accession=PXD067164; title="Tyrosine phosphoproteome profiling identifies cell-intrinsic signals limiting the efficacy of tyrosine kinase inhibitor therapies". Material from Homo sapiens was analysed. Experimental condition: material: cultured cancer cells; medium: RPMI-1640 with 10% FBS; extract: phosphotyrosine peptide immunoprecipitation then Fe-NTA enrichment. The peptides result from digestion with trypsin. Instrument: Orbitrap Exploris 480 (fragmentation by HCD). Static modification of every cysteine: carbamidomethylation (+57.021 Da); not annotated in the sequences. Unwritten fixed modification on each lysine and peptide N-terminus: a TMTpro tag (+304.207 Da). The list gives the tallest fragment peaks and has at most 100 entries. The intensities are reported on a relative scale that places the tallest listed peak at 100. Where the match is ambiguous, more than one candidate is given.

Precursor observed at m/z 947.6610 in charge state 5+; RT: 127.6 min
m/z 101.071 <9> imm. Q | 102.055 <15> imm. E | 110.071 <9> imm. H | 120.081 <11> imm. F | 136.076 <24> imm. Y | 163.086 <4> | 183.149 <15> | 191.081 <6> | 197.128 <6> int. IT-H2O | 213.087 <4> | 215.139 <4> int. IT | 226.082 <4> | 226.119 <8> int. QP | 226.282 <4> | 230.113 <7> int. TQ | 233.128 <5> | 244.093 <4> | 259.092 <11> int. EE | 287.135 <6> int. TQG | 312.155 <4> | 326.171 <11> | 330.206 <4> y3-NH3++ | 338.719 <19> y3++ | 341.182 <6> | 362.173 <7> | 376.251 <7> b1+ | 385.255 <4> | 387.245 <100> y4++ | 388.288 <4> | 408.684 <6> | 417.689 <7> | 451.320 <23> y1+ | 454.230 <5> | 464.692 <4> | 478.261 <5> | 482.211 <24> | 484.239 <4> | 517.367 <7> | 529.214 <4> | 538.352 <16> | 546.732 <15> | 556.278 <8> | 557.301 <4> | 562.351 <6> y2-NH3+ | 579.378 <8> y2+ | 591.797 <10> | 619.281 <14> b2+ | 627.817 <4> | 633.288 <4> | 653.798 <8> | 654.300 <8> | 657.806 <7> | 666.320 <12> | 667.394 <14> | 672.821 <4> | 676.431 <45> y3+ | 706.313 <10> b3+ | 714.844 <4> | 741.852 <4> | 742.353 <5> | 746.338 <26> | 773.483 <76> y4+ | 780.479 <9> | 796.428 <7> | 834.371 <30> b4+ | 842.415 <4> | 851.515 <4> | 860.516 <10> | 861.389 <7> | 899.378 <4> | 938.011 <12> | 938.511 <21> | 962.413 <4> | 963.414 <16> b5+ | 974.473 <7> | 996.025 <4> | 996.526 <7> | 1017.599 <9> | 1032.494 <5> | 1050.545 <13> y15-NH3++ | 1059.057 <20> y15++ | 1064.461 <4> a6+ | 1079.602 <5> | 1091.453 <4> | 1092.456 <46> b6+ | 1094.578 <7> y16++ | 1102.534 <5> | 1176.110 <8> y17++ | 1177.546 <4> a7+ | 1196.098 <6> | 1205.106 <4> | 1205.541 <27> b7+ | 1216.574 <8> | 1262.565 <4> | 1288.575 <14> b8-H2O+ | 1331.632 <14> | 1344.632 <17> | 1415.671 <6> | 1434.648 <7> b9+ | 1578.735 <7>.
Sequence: AY[Phospho]SQEEITQGFEETGDTLYAPYSTHFQLQNQPPQK [highly likely, 90%]
PTMs: phosphorylation on Y2
Molecular formula: C196[13C]14H312N47[15N]4O71P
Monoisotopic mass: 4733.2460 Da
Mass error: +4.8 ppm
Intensity explained: 56%
Cleavages seen: 15 of 34
Protein's organism: Homo sapiens
Stretches of unproven order: T8-Q9, G10-L18, P21-Q31